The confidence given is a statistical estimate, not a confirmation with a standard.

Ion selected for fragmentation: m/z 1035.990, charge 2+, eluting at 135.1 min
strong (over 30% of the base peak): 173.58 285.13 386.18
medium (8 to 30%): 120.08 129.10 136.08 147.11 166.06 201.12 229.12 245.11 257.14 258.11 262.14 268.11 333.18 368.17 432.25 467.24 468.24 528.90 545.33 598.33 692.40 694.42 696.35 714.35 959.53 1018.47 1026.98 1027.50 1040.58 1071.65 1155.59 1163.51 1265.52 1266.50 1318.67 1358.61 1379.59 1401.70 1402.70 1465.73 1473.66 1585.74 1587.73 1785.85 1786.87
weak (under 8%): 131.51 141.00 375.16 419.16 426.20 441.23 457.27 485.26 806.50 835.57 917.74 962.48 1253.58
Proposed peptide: FHTVIDGEC[Trioxidation]SEIFLVADK
Conf.: 80%
Assigned peaks: 147.11 = y_1 +K; 262.14 = y_2 +D; 333.18 = y_3 +A; 432.25 = y_4 +V; 545.33 = y_5 +L; 692.40 = y_6 +F; 1358.61 = y_12; 1473.66 = y_13 +D; 1786.87 = y_16 +TVI; 285.13 = b_2 +FH; 386.18 = b_3 +T; 485.26 = b_4 +V; 598.33 = b_5 +I; 1266.50 = b_11; 1379.59 = b_12 +I; 129.10 = y_1-H2O; 245.11 = y_2-NH3; 368.17 = b_3-H2O; 467.24 = b_4-H2O; 257.14 = a_2; 1026.98 = precursor-H2O++; 201.12 = internal-TV; 229.12 = internal-ID; 120.08 = immonium F

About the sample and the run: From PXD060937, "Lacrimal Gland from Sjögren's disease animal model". The biological material was derived from Mus musculus. Lacrimal glands lysed in 8 M urea buffer, sonicated; 200 µg protein digested with trypsin/Lys-C on S-Trap; nanoLC (C18, 120 min gradient) on Orbitrap Fusion, DDA top-20 HCD, label-free quantitation. Sample details: material: lacrimal gland; strain: BALB/c; health: healthy control; time: 38 weeks of age; extract: urea lysate, S-Trap tryptic digest. The digesting enzyme was trypsin. The fragmentation method was HCD, and the measurements were made on Orbitrap Fusion ETD.